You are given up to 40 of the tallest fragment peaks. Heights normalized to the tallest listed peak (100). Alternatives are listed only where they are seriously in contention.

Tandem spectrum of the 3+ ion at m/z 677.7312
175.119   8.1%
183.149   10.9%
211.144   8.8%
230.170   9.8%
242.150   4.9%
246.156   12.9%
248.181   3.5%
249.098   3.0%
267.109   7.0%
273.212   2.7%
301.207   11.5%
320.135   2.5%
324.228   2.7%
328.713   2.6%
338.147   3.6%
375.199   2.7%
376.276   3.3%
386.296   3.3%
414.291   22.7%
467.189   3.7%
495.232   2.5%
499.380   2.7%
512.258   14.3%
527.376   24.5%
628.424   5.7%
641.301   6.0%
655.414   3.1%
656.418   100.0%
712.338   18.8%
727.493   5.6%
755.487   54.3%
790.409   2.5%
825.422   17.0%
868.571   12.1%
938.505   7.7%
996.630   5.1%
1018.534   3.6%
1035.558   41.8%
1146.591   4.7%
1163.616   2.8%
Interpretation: [TMT6plex]-ALIEVLQPLIAEHQ[Deamidated]AR
Certainty: 99%
Alternative assignments: none found
Intensity explained: 97% | Species: Homo sapiens | Measured neutral mass: 2030.172 Da | Order not shown by the fragments: none
Ions assigned:
656.418	b4
755.487	b5
1035.558	y9
527.376	b3
414.291	b2
712.338	y6
825.422	y7
512.258	y4
246.156	y2
868.571	b6
301.207	b1
183.149	int(PL-28)
230.170	cleaved tag
211.144	int(PL)
175.119	y1
938.505	y8
267.109	int(EH)
641.301	y5
628.424	a4
727.493	a5
996.630	b7
242.150	int(LQ)
1146.591	y10-17
467.189	int(AEHQ[Deamidated])
1018.534	y9-17
338.147	int(AEH)
386.296	a2
249.098	int(EH-18)
1163.616	y10
375.199	y3
324.228	int(PLI)
499.380	a3
273.212	a1
320.135	int(AEH-18)
495.232	y4-17

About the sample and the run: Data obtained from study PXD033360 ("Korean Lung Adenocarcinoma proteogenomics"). The sample was prepared from Homo sapiens. Recorded for this sample: material: lung tissue; clinical group: never-smoker lung adenocarcinoma without EGFR or ALK alteration; extract: tryptic peptides, high-pH reversed-phase fraction, global proteome; fraction: 19. The digestion used trypsin. Setup: Q Exactive, HCD.